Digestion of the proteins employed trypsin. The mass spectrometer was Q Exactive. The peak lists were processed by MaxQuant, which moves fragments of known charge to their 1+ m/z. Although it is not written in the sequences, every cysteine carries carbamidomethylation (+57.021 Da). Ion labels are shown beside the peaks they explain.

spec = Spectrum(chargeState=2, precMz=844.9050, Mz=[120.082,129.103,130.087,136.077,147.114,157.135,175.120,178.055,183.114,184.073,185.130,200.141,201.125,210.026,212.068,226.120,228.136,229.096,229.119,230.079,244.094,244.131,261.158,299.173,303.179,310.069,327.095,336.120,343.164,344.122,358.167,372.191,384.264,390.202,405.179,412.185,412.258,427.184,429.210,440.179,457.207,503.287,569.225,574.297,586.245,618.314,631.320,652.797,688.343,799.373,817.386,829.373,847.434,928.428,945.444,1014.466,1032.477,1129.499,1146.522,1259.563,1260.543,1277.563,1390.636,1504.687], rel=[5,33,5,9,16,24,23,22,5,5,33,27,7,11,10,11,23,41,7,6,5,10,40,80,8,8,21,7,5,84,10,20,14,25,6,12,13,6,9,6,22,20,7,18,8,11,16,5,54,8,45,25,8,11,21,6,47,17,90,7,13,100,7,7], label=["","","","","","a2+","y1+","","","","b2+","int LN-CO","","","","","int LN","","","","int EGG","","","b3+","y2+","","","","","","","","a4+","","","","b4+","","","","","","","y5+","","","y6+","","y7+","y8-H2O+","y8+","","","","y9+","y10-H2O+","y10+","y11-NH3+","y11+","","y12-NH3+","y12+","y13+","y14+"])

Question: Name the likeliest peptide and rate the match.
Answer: ALNIMNSQEGGPSSQR (confidence 0.99)

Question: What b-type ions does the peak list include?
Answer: b2, b3 and b4.

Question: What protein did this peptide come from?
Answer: Ena/VASP-like protein (EVL, Q9UI08), residues 108 to 123.

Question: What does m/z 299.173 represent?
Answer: That's b3+ at m/z 299.173, in other words the first 3 residues (ALN), charge 1+.

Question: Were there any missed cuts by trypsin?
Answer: It has none.